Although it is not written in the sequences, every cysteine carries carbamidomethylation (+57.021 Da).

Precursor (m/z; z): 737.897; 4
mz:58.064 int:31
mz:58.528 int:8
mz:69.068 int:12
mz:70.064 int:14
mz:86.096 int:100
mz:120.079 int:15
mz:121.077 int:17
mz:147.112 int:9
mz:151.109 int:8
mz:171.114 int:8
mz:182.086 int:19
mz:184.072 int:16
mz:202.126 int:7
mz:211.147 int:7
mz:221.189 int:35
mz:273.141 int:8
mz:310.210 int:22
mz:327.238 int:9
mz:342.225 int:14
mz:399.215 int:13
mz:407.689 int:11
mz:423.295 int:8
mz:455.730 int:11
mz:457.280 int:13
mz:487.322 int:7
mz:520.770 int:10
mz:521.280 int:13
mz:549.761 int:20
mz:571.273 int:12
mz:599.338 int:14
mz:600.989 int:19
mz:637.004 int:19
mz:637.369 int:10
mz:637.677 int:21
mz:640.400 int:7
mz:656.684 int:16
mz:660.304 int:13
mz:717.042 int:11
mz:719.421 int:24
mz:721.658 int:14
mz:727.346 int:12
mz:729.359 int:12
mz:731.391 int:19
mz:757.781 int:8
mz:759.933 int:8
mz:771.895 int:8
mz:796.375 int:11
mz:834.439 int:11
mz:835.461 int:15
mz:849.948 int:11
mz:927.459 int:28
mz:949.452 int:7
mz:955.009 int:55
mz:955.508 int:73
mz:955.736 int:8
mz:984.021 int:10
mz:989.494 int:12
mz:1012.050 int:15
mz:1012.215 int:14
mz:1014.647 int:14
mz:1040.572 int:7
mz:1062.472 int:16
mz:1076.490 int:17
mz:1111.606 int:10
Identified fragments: y1 at 147.112, y5 at 571.273, y14²⁺ at 849.948, y16²⁺ at 955.009, y16³⁺ at 637.004, y19²⁺ at 1111.606, b7 at 727.346, b8²⁺ at 407.689, b9 at 927.459, b10 at 1040.572, b10²⁺ at 520.770, b8-H2O at 796.375, b9-NH3²⁺ at 455.730, int(PIV) at 310.210, int(IPIV) at 423.295, immonium P at 70.064, immonium L/I at 86.096, y16²⁺ isotope at 955.508
Best match: NHYGGVVSLIPIVLDLMKEWIAHSEK (probable, 90%)
Monoisotopic mass: 2947.5630 Da
Matched intensity: 40%
Bond coverage: 7 of 25
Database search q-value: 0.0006
Neutral mass: 2947.559 Da
Order not fixed by the main ion series: N1-V7, P11-I12, V13-I21, A22-E25

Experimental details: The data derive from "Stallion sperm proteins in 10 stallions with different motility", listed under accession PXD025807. Species: Equus caballus. Experimental condition: material: spermatozoa; method: reversed-phase UHPLC, positive ESI, Q-TOF, auto MS/MS, label-free. The proteins underwent trypsin digestion. Fragmentation used: CID.